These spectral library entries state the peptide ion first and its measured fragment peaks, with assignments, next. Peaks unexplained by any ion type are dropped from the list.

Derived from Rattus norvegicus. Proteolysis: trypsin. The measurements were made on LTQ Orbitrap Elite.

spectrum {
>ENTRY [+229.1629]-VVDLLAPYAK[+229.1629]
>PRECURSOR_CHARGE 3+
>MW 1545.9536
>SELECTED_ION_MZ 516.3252
mz	Relative	Ion
543.334	100	b3
656.418	83	b4
447.313	63	y2
610.376	57	y3
707.429	42	y4
769.501	32	b5
233.129	32	int. PY-CO
376.276	29	y1
230.170	23	cleaved tag
354.218	20	y4^2
840.540	15	b6
136.076	12	Y immonium
261.123	11	int. PY
329.239	9	b1
430.289	7	y2-NH3
628.426	6	a4
428.309	6	b2
332.161	5	int. APY
301.244	3	a1
169.097	3	int. AP
141.102	3	int. AP-CO
}
Estimated confidence: 0.99

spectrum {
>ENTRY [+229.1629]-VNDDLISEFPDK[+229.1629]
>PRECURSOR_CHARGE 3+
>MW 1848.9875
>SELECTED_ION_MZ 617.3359
mz	Relative	Ion
673.336	100	b4
588.355	87	y3
376.276	70	y1
786.420	64	b5
120.081	58	F immonium
230.170	56	cleaved tag
491.303	39	y2
294.681	34	y3^2
102.055	26	E immonium
899.508	16	b6
968.536	13	b7-H2O
735.431	12	y4
217.081	11	int. SE
1115.595	11	b8
558.311	11	b3
986.550	9	b7
329.241	5	b1
}
Estimated confidence: 0.99